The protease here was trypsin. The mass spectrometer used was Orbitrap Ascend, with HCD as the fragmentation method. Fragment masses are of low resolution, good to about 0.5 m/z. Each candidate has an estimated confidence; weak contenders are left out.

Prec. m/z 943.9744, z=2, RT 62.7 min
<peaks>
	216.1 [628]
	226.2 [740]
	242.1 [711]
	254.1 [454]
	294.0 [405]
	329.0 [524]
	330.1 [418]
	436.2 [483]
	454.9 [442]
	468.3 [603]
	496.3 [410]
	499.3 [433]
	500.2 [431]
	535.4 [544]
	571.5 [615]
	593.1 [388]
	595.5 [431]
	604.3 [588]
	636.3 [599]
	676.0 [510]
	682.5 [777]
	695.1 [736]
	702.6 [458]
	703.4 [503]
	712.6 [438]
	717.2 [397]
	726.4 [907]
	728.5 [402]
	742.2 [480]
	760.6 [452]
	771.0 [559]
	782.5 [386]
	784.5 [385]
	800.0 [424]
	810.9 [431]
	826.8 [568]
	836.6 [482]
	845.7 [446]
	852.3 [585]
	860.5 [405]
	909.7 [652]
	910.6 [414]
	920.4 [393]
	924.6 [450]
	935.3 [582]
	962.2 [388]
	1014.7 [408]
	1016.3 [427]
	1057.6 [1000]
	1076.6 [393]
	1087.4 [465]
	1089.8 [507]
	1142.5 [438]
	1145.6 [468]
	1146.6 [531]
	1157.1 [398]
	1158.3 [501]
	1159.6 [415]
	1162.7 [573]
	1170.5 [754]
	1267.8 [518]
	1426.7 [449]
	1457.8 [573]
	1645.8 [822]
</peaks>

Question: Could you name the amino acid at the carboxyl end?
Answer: That is lysine (K).

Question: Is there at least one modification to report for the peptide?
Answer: Yes, the peptide has a heavy SILAC label on K17.

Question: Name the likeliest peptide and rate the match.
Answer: LQSSDGEIFEVDVEIAK(+8)
Assignment confidence: confident, 99%
Runners-up: none

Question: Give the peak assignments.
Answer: {"y2": 226.2, "y4": 468.3, "y6": 682.5, "y9": 1057.6, "y10": 1170.5, "y15": 1645.8, "b2": 242.1, "b3": 329.0, "b7": 717.2, "precursor-H2O(2+)": 935.3}

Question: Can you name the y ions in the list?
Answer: y2, y4, y6, y9, y10 and y15.

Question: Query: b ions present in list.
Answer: b2, b3 and b7.

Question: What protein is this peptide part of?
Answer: S-phase kinase-associated protein 1 (SKP1, P63208), residues 6 to 22.

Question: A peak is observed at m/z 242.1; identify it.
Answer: m/z 242.1 is assigned as b2, that is, the first 2 residues (LQ), charge 1+.